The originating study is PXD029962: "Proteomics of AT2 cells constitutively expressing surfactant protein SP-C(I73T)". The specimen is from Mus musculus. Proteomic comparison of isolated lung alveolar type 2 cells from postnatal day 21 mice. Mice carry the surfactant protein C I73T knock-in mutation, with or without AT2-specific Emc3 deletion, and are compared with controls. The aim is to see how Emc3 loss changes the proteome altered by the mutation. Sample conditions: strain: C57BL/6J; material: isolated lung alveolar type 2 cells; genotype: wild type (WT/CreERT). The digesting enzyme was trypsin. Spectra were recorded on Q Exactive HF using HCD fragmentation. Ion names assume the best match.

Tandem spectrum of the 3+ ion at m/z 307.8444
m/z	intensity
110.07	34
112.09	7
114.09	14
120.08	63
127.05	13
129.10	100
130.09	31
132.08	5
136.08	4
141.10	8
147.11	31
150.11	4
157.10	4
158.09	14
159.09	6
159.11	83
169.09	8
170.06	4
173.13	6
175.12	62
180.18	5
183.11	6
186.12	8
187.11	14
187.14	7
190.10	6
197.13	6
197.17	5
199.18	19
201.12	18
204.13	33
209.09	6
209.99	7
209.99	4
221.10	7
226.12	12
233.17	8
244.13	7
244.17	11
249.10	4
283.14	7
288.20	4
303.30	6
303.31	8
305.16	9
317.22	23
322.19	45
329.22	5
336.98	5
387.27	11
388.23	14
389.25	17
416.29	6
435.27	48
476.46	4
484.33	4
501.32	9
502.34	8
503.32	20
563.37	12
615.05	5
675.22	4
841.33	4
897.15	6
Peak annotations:
mz,ion
175.12,y1
322.19,y2
435.27,y3
563.37,y4
187.11,b2
244.13,b3
158.09,y1-NH3
305.16,y2-NH3
226.12,b3-H2O
159.11,a2
112.09,immonium R-NH3
120.08,immonium F
Putative IDs:
1. SVGDKIFR: high
Mods: none; Precursor error: +3.7 ppm; From protein: Pulmonary surfactant-associated protein D (Sftpd, P50404); Taxon: Mus musculus; Order taken from the database: S1-V2